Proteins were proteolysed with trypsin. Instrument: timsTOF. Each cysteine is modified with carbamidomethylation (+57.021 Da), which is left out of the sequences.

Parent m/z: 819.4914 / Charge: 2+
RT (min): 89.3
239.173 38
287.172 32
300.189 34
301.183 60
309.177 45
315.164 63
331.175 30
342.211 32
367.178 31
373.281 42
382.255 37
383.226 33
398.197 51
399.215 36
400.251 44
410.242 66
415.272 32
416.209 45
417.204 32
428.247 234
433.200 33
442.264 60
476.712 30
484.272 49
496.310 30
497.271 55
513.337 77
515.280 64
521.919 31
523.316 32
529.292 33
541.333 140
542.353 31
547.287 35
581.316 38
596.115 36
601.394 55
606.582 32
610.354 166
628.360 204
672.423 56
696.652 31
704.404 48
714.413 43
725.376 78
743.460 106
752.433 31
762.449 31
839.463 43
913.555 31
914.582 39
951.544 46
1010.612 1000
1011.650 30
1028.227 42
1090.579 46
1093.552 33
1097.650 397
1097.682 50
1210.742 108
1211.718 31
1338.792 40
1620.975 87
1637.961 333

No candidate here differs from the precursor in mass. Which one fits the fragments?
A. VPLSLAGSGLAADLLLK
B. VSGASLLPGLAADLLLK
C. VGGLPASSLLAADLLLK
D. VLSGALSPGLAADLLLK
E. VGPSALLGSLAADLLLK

Answer D: VLSGALSPGLAADLLLK. The counts of b and y ions that match are 5 for A, 9 for B, 4 for C, 13 for D and 4 for E.

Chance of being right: 99%
Peak assignments: 300.189 is b3, 373.281 is y3, 400.251 is a5, 410.242 is b5-H2O, 428.247 is b5, 513.337 is a6, 523.316 is b6-H2O, 541.333 is b6, 601.394 is y5, 610.354 is b7-H2O, 628.360 is b7, 672.423 is y6, 704.404 is y15-H2O++, 743.460 is y7, 913.555 is y9, 1010.612 is y10, 1097.650 is y11, 1210.742 is y12, 1338.792 is y14